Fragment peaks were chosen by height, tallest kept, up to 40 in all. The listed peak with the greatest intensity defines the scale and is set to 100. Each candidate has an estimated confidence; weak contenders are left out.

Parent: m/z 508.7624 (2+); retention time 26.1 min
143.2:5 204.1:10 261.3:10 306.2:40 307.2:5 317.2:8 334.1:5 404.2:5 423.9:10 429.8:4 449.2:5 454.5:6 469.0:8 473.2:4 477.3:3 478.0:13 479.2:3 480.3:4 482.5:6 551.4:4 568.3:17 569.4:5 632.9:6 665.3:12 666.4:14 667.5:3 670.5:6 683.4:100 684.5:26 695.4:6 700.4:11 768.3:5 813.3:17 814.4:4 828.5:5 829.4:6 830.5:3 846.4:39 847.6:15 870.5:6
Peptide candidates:
1. (+57.02)-LYDNHLGK (moderate, 65%)
Measured neutral mass: 1015.510 Da
Assigned peaks: 683.4 = y6, 306.2 = a2, 846.4 = y7, 684.5 = y6 13C, 813.3 = b6, 568.3 = y5, 847.6 = y7 13C, 666.4 = y6-NH3, 665.3 = y6-H2O, 700.4 = b5, 204.1 = y2, 423.9 = y7++, 317.2 = y3, 829.4 = y7-NH3, 870.5 = b7, 334.1 = b2, 569.4 = y5 13C, 828.5 = y7-H2O, 449.2 = b3, 143.2 = a1, 814.4 = b6 13C, 551.4 = y5-NH3, 830.5 = y7-NH3 13C, 667.5 = y6-NH3 13C

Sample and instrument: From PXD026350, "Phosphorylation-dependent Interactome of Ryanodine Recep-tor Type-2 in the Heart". Species: Mus musculus. The study maps proteins that bind the cardiac ryanodine receptor RyR2 in mouse ventricles and asks how phosphorylation at serine 2814 changes these interactions. Wild-type ventricular lysates were pulled down with anti-RyR2 antibody, IgG isotype control or beads only. Parallel anti-RyR2 pull-downs were done from wild-type, S2814A (non-phosphorylatable) and S2814D (phosphomimetic) knock-in mice. Sample details: material: heart ventricle lysate; treatment: anti-RyR2 antibody. Digestion protease: trypsin. How were the spectra acquired? On LTQ Orbitrap Discovery, using CID. Fragment tolerance: 0.5 m/z.